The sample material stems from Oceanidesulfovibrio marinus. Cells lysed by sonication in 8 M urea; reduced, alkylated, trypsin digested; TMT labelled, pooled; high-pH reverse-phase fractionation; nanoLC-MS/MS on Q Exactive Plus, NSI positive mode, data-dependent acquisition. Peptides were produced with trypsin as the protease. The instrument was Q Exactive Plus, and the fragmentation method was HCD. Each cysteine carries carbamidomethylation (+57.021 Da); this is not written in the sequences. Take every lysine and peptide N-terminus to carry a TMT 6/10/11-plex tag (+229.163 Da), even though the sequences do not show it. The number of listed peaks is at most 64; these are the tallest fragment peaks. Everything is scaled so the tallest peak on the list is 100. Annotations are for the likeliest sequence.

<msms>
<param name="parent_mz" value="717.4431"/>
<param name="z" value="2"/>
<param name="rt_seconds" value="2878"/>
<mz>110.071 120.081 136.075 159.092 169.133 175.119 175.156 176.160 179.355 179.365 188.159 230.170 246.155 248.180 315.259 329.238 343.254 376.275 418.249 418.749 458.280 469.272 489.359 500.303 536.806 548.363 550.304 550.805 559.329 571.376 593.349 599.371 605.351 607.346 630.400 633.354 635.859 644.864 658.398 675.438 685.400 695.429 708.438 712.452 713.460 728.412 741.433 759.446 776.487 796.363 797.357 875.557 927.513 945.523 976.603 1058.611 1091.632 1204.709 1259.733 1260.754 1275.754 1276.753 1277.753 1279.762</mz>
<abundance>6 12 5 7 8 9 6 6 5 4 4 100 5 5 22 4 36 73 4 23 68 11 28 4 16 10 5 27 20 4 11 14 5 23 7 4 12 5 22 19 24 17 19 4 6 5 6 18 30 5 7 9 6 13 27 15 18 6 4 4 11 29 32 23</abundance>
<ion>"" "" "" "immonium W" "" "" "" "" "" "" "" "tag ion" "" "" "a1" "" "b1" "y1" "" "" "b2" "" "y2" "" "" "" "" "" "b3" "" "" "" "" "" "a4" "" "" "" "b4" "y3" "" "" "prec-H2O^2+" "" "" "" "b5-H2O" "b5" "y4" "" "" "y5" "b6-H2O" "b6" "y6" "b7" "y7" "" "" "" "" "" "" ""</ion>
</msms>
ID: IN[Deamidated]TVTWLK
Estimated confidence: almost certain, 99%
Also possible: -
Theoretical neutral mass: 1432.8695 Da | Precursor error: +1.5 ppm | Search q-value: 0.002